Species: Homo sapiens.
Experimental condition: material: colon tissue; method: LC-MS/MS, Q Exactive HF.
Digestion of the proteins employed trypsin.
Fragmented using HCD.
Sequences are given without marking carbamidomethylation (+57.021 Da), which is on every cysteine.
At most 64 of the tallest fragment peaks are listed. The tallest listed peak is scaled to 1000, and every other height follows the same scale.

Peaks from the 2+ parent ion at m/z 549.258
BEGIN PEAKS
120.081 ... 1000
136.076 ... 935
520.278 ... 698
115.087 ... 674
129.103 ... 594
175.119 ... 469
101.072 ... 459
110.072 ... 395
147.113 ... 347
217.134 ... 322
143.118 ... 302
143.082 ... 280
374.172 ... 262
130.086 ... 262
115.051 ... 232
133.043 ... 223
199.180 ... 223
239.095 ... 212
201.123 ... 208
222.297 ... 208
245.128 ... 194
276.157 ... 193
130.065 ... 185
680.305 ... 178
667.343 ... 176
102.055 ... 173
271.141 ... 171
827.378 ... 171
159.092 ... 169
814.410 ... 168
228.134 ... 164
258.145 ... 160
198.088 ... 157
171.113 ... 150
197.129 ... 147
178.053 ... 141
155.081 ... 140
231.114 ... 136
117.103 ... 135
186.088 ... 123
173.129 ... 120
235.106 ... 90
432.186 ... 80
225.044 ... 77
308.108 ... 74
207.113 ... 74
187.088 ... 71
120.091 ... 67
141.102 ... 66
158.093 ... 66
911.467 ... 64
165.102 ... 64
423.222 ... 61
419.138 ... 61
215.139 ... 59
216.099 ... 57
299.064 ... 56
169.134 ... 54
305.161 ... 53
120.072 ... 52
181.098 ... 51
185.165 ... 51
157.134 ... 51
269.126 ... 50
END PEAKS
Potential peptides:
1. [Carbamyl]-VQFCPFEK (99%)
Formula: C50H72N12O14S
Monoisotopic mass: 1096.5012 Da
Matched intensity: 45%
Protein: Large ribosomal subunit protein mL53 (MRPL53, Q96EL3)
Protein positions: 18-25
Order not shown by the fragments: none
Fragment ions: [(147.113, "y1 +K"), (276.157, "y2 +E"), (423.222, "y3 +F"), (520.278, "y4 +P"), (680.305, "y5 +C"), (827.378, "y6 +F"), (143.082, "b1 +[Carbamyl]-V"), (271.141, "b2 +Q"), (129.103, "y1-H2O"), (130.086, "y1-NH3"), (258.145, "y2-H2O"), (115.087, "a1"), (374.172, "internal PFE"), (101.072, "imm. Q"), (102.055, "imm. E"), (120.081, "imm. F"), (133.043, "imm. C(cam)")]